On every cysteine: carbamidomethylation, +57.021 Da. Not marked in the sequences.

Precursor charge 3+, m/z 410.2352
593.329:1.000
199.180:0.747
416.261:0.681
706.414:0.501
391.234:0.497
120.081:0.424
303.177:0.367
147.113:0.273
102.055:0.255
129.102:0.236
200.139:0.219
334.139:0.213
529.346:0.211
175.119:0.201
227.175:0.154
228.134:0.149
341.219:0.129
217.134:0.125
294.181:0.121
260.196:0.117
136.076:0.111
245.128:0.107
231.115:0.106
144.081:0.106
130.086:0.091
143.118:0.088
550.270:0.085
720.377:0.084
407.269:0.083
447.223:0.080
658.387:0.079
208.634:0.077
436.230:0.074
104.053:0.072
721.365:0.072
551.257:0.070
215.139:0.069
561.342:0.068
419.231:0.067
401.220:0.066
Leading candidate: NLLTEEILQR
Confidence in the match: 0.99
Modified residues: none
Molecular formula: C53H93N15O18
Monoisotopic mass: 1227.6823 Da
Precursor error: +1.2 ppm
Protein's organism: Bacteroides intestinalis
Observed mass: 1227.684 Da
Interpreted peaks:
imm E	102.06
y1	175.12
a2	200.14
y3++	208.63
b2	228.13
y2	303.18
b3	341.22
y3	416.26
y7-NH3++	436.23
y4	529.35
y5	658.39

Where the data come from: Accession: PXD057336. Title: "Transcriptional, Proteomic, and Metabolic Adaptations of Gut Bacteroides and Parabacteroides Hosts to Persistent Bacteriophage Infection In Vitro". Digestion of the proteins employed trypsin. How were the spectra acquired? On Orbitrap Exploris 480, using HCD.